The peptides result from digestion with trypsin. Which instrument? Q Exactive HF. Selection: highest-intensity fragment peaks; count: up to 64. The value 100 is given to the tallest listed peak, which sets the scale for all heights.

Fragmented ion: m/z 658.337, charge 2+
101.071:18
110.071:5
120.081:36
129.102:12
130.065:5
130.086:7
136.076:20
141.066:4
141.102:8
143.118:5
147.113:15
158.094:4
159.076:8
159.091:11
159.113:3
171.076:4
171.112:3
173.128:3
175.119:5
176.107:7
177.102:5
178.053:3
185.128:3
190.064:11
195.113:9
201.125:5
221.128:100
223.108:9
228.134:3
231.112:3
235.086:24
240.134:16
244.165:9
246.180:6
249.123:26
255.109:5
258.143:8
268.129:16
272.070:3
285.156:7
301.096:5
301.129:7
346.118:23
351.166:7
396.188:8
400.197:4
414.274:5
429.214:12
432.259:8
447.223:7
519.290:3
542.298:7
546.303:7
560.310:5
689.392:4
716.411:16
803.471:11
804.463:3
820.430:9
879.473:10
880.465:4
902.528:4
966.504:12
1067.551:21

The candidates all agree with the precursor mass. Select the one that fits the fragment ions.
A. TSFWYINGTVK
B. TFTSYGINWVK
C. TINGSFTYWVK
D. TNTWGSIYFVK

B
Matching the b and y ions to the spectrum gives 2 for A, 9 for B, 3 for C and 2 for D.

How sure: firm
Marked peaks: a2 221.128, immonium F 120.081, b2 249.123, y9 1067.551, immonium Y 136.076, y6 716.411, y1 147.113, y1-18 129.102, y8 966.504, immonium W 159.091, y7 879.473, y3 432.259, y4 546.303, y1-17 130.086, int GIN 285.156, int NW 301.129, y2 246.180, int GI-28 143.118, int NWV 400.197, b2-18 231.112, int GI 171.112, int IN 228.134